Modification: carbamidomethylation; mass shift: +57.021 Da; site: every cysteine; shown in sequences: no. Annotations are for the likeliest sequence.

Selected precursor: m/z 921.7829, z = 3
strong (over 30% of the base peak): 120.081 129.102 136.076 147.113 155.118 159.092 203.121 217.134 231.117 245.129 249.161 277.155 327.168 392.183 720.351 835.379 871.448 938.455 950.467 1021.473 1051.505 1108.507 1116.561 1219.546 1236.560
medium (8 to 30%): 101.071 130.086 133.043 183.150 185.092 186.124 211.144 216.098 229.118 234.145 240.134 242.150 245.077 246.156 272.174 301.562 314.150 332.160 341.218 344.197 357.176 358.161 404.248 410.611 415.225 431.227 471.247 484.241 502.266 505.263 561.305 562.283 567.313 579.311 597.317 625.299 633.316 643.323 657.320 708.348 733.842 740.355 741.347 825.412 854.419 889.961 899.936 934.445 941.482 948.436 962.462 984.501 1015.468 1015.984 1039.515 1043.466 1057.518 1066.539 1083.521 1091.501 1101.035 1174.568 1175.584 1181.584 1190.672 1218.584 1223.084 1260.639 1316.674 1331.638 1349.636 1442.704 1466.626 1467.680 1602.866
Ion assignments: [(147.11, "y1"), (562.28, "y5"), (633.32, "y6"), (720.35, "y7"), (835.38, "y8"), (934.45, "y9"), (1021.47, "y10"), (1108.51, "y11"), (1236.56, "y12"), (1349.64, "y13"), (871.45, "b8"), (1057.52, "b9"), (643.32, "b11++"), (129.10, "y1-H2O"), (130.09, "y1-NH3"), (1219.55, "y12-NH3"), (1331.64, "y13-H2O"), (240.13, "b2-NH3"), (120.08, "b2-H2O++"), (740.36, "b7-H2O"), (741.35, "b7-NH3"), (854.42, "b8-NH3"), (1039.52, "b9-H2O"), (101.07, "a1"), (358.16, "internal LDE"), (471.25, "internal LDEI"), (159.09, "imm. W")]
Suggested sequence: QKVDSAELWLDEIQSSVDSANSE(me)AK
Probability correct: 0.85
Alternative assignments: other, 0.15
Modified residues: methylation on E23; Formula: C117H187N31O46; Calculated mass: 2762.3246 Da; Mass error: +0.8 ppm; Explained intensity: 32%; Cleavages seen: 13 of 24; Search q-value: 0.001; From protein: Ras GTPase-activating-like protein IQGAP1 (DPMN_106592, A0A9D4K591); Residues: 716-740; Neutral mass: 2762.327 Da; Residues the ladder does not order: Q1-L8, L10-D11, N21-A24

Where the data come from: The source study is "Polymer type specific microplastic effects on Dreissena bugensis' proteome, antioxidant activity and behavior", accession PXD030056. The specimen is from Dreissena rostriformis bugensis. Sample details: material: digestive gland. The proteins had been digested by trypsin. The data come from Q Exactive HF-X.